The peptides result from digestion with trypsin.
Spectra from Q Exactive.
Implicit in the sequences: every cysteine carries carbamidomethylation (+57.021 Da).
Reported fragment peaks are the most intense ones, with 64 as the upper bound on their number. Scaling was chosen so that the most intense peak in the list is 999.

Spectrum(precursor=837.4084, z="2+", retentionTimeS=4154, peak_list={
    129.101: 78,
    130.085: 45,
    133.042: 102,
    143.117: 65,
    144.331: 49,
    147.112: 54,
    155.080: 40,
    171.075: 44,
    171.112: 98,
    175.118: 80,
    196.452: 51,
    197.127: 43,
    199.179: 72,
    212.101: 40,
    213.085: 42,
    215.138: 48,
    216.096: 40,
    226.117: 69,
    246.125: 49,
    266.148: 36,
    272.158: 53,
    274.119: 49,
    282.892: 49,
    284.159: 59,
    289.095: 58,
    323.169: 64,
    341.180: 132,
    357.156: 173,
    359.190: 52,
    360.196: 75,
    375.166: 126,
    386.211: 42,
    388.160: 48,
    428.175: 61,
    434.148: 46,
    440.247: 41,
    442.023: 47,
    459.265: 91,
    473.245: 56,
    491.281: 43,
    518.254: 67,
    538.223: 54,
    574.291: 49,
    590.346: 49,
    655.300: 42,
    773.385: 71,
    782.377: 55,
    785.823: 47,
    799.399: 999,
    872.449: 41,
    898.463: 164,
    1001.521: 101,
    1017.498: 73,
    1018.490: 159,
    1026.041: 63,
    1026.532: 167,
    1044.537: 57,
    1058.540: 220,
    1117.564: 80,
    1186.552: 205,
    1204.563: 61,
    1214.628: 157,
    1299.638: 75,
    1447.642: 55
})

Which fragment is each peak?
Imm-C(cam) = 133.04 | y1 = 175.12 | b2-H2O = 197.13 | b2 = 215.14 | internal PQ = 226.12 | internal CL-CO = 246.13 | internal CL = 274.12 | internal CQ = 289.10 | b3-H2O = 357.16 | y3 = 360.20 | b3 = 375.17 | internal CQV = 388.16 | internal CLC = 434.15 | y4 = 459.27 | y5 = 574.29 | y7-NH3 = 782.38 | y7 = 799.40 | y8 = 898.46 | y9 = 1026.53 | y10 = 1186.55 | y11 = 1299.64

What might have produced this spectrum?
ITCLCQVPQDVANR
Conf.: confident
Probable co-eluting peptide: AVTSVGVGPANEVSGSIK, charge 2, m/z 836.45; its peaks: y1 = 147.11 | b2 = 171.11 | b3 = 272.16 | b4 = 359.19 | y5 = 491.28 | y6 = 590.35 | y10 = 1001.52 | y11 = 1058.54 | y13 = 1214.63